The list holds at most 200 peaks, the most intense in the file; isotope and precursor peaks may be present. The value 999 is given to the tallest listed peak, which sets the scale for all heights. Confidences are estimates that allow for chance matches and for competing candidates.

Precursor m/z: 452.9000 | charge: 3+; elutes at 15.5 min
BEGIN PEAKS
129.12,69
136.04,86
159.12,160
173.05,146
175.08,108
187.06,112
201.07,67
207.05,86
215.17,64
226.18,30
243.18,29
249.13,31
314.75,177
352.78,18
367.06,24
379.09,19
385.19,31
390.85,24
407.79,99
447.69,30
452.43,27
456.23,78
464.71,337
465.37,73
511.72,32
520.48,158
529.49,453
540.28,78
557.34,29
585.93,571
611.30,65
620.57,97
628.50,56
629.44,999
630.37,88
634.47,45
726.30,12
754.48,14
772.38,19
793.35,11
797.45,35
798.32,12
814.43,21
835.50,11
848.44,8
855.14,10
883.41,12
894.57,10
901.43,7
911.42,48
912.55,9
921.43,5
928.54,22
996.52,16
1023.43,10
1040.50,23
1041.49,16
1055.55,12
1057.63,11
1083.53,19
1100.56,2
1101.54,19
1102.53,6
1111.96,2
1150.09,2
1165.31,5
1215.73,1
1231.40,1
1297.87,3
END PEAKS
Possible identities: {"VSLENGEAPRER": "99%"}
Molecular formula: C55H93N19O21; Share of listed intensity explained: 74%; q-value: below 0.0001; Species: Mus musculus; Measured neutral mass: 1355.678 Da; Residues the ladder does not order: G6-E7, P9-E11
Peak assignments:
159.12  a2
175.08  y1
187.06  b2
314.75  y5^2+
390.85  y10^3+
407.79  y7^2+
464.71  y8^2+
520.48  y9-H2O^2+
529.49  y9^2+
540.28  y4-NH3
557.34  y4
585.93  y10^2+
611.30  y5-NH3
620.57  y11-H2O^2+
628.50  y5
629.44  y11^2+
797.45  y7-NH3
798.32  y7-NH3 isotope
814.43  y7
911.42  y8-NH3
912.55  y8-NH3 isotope
928.54  y8
1040.50  y9-NH3
1041.49  y9-NH3 isotope

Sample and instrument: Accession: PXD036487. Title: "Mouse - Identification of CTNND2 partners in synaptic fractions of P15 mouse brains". organism=Mus musculus. Experimental condition: strain: Swiss; material: brain synaptic membrane fraction; time: postnatal day 15. The protein sample was treated with trypsin for digestion. Fragmentation by HCD; spectra measured on Orbitrap Fusion. Low-resolution MS/MS; allow 0.5 m/z on fragment masses.